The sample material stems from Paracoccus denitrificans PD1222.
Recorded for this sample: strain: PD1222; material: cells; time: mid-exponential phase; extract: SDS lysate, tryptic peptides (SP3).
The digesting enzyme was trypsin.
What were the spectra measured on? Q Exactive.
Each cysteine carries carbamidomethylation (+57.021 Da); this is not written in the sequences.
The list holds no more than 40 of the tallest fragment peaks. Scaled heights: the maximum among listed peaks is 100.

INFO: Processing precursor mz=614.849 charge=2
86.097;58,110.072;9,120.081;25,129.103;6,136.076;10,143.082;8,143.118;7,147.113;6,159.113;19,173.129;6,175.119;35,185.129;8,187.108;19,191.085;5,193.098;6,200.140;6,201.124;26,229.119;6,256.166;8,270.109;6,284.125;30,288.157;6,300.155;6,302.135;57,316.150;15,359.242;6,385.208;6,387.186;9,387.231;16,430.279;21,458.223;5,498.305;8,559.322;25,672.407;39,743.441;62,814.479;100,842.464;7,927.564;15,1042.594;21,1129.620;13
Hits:
#1 VSDIAALEAAIR	99%
Molecular formula: C53H93N15O18 | Theoretical neutral mass: 1227.6823 Da | Explained intensity: 82% | Source protein: 3D-(3,5/4)-trihydroxycyclohexane-1,2-dione hydrolase (Pden_1675, A1B2M8) | Species: Paracoccus denitrificans | Observed mass: 1227.683 Da | Order taken from the database: A10-I11
Assigned peaks: 86.097 = L/I immonium, 143.082 = internal-AA, 159.113 = a2, 175.119 = y1, 185.129 = internal-IA, 187.108 = b2, 201.124 = internal-DI-CO, 229.119 = internal-DI, 256.166 = internal-IAA, 284.125 = b3-H2O, 300.155 = internal-DIA, 302.135 = b3, 316.150 = internal-SDI, 359.242 = y3, 385.208 = internal-AALE, 387.186 = internal-SDIA, 430.279 = y4, 559.322 = y5, 672.407 = y6, 743.441 = y7, 814.479 = y8, 927.564 = y9, 1042.594 = y10, 1129.620 = y11